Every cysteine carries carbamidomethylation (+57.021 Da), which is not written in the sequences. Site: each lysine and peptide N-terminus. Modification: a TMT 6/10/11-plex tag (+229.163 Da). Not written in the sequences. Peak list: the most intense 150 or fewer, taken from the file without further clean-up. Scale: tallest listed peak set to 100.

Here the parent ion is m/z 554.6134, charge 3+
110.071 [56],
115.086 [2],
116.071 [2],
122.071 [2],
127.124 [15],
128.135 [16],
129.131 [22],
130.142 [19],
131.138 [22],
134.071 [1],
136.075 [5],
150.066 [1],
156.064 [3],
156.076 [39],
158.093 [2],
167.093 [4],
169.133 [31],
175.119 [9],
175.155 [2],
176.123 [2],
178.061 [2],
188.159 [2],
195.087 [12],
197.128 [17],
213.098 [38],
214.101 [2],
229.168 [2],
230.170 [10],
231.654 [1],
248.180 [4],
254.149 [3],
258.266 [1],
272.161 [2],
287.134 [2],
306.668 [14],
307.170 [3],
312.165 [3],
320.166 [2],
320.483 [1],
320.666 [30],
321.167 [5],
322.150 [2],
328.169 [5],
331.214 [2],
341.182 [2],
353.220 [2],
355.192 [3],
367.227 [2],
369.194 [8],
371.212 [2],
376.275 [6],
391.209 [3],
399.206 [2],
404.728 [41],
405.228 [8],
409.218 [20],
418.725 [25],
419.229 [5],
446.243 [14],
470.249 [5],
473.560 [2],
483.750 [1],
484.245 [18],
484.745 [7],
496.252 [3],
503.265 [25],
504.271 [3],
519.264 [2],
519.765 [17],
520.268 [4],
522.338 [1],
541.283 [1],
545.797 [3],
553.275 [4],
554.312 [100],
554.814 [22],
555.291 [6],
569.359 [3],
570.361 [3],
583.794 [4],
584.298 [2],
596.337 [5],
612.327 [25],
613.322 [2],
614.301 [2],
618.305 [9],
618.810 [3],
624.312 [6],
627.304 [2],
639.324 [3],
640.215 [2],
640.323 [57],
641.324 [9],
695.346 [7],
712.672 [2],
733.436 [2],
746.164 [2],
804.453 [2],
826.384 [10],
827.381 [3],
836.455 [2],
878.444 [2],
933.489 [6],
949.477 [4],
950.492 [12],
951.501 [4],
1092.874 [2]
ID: TDGHPVMAAGSPVGH
Probability: 0.99
PTMs: only the fixed ones
Monoisotopic mass: 1660.8194 Da
Precursor error: -0.6 ppm
Backbone bonds with an ion: 13 of 14
Measured neutral mass: 1660.818 Da
Cleavage: one end was not made by the enzyme
Interpreted peaks: 640.32 = b4, 110.07 = H immonium, 156.08 = y1, 213.10 = y2, 169.13 = int. PV-CO, 320.67 = b4^2+, 612.33 = a4, 503.27 = b3, 418.73 = b6^2+, 131.14 = reporter, 129.13 = reporter, 409.22 = y4, 130.14 = reporter, 484.25 = b7^2+, 519.77 = b8^2+, 197.13 = int. PV, 128.14 = reporter, 127.12 = reporter, 446.24 = b2, 195.09 = y2-H2O, 230.17 = cleaved tag, 826.38 = y9, 618.31 = b11-H2O^2+, 641.32 = b4 M+1, 369.19 = b5^2+, 695.35 = y8, 484.75 = b7^2+ M+1, 624.31 = y7, 328.17 = int. PVM, 321.17 = b4^2+ M+1, 419.23 = b6^2+ M+1, 583.79 = b10^2+, 949.48 = b7-H2O, 520.27 = b8^2+ M+1, 496.25 = y5, 618.81 = b11-H2O^2+ M+1, 254.15 = int. PVG, 312.17 = y3, 391.21 = y4-H2O, 827.38 = y9 M+1, 504.27 = b3 M+1, 627.30 = b11^2+, 399.21 = int. PVMA, 287.13 = int. AAGS, 331.21 = b1, 584.30 = b10^2+ M+1, 341.18 = int. GSPV, 214.10 = y2 M+1

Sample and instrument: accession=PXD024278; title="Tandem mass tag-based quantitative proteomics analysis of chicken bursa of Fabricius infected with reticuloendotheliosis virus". The sample analysed here came from Gallus gallus. Experimental condition: strain: specific-pathogen-free chicken; material: bursa of Fabricius; fraction: 8. The enzyme used for digestion was trypsin. The mass spectrometer used was Q Exactive Plus, with HCD as the fragmentation method.